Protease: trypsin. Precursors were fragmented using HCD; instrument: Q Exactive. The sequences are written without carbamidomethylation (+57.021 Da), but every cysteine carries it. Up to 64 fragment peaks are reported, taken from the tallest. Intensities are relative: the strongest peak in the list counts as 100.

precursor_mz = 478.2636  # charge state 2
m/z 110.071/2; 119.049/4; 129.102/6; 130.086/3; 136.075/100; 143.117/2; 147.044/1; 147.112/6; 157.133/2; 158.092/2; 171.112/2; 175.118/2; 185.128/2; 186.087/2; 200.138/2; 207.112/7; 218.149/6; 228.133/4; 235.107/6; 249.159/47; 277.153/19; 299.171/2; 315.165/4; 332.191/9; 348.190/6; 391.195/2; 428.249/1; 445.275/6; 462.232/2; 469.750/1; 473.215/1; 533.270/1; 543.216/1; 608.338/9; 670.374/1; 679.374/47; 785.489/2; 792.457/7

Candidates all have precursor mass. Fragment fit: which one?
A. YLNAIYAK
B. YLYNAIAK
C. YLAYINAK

C; YLAYINAK. Matching b and y ions: 7 for A, 5 for B and 9 for C.

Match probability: 99%
Ion assignments: 129.102 = y1-H2O; 130.086 = y1-NH3; 136.075 = imm. Y; 147.112 = y1; 157.133 = int. LA-CO; 158.092 = int. NA-CO; 185.128 = int. LA; 186.087 = int. NA; 200.138 = y2-H2O; 207.112 = int. AY-CO; 218.149 = y2; 228.133 = int. IN; 235.107 = int. AY; 249.159 = a2; 277.153 = b2; 299.171 = int. INA; 315.165 = y3-NH3; 332.191 = y3; 348.190 = b3; 391.195 = int. YIN; 428.249 = y4-NH3; 445.275 = y4; 462.232 = int. AYIN; 469.750 = prec-NH3 2+; 608.338 = y5; 679.374 = y6; 792.457 = y7